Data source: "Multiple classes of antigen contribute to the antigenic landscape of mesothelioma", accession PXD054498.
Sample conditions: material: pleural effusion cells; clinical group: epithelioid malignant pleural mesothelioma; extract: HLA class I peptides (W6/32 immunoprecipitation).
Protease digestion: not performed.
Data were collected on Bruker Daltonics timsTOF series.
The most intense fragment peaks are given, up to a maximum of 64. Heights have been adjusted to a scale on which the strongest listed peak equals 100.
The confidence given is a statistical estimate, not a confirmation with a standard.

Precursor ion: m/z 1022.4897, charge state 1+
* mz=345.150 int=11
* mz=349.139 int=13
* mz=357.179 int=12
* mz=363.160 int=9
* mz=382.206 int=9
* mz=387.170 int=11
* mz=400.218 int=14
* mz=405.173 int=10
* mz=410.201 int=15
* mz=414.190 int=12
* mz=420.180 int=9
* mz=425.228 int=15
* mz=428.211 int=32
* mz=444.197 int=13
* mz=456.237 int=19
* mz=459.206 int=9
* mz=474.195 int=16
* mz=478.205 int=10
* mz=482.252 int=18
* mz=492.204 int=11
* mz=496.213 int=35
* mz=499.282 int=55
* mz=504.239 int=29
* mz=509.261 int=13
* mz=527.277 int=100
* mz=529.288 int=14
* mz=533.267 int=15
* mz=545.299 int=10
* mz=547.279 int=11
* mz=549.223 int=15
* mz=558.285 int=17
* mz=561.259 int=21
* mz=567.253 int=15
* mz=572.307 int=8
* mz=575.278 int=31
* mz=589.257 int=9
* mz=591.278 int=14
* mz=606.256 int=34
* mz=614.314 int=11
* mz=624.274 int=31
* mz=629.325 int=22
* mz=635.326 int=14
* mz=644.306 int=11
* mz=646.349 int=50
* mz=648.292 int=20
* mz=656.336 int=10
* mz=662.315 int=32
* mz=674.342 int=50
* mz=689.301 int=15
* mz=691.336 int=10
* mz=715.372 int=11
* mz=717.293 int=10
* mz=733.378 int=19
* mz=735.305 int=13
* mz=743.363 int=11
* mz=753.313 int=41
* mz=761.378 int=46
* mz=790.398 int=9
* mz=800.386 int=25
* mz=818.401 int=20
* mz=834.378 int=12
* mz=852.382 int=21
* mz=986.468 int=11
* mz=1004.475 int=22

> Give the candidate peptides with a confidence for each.
GIVEGAFSGW
Confidence in the match: 0.99
Not ruled out: none in contention

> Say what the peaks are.
y3 349.139 | y4 496.213 | y5 567.253 | y6 624.274 | y7 753.313 | y8 852.382 | b5 456.237 | b6 527.277 | b7 674.342 | b8 761.378 | b9 818.401 | y4-H2O 478.205 | y6-H2O 606.256 | y7-H2O 735.305 | y8-H2O 834.378 | b6-H2O 509.261 | b7-H2O 656.336 | b8-H2O 743.363 | b9-H2O 800.386 | a6 499.282 | a7 646.349 | a8 733.378 | a9 790.398 | precursor-H2O 1004.475 | int(VEGA) 357.179 | int(GAFS) 363.160 | int(EGAF) 405.173

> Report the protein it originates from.
DNA topoisomerase 2-binding protein 1 (TOPBP1, Q92547), residues 1388 to 1397.

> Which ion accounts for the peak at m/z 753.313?
Ion: y7. m/z: 753.313. Corresponds to the last 7 residues (EGAFSGW), charge 1+.

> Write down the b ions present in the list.
b5, b6, b7, b8 and b9.

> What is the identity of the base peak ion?
m/z 527.277 is labelled b6, which refers to the first 6 residues (GIVEGA), charge 1+.